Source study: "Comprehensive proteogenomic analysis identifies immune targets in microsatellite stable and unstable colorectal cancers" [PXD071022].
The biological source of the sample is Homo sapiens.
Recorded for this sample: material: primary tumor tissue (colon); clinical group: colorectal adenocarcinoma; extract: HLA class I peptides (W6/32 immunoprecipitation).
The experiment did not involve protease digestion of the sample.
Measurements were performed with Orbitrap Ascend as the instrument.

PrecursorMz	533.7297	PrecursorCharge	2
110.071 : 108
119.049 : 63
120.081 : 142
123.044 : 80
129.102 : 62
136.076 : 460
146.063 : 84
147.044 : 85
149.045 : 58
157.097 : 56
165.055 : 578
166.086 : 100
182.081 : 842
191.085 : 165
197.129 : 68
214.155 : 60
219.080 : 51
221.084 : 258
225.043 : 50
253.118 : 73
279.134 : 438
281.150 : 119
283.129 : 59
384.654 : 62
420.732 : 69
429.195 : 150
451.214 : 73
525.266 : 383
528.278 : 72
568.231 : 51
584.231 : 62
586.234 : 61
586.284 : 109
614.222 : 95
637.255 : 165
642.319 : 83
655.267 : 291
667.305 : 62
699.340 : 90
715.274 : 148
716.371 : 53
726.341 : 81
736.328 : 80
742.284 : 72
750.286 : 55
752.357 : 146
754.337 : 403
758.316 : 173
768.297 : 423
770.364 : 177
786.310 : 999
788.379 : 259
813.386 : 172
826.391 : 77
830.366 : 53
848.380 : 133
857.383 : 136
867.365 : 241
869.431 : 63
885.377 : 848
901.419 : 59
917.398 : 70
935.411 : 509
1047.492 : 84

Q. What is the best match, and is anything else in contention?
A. MSEEHTAVY, probability 99%

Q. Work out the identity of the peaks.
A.
* 110.07 = Imm-H
* 136.08 = Imm-Y
* 182.08 = y1
* 191.09 = a2
* 219.08 = b2
* 281.15 = y2
* 384.65 = b7-H2O(2+)
* 614.22 = b5
* 715.27 = b6
* 758.32 = a7
* 768.30 = b7-H2O
* 786.31 = b7
* 830.37 = y7-H2O
* 848.38 = y7
* 857.38 = a8
* 867.37 = b8-H2O
* 885.38 = b8
* 917.40 = y8-H2O
* 935.41 = y8

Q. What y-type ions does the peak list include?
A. y1, y2, y7 and y8.

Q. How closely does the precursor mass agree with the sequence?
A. That is an error of +1.1 ppm, since the calculated m/z is 533.7291.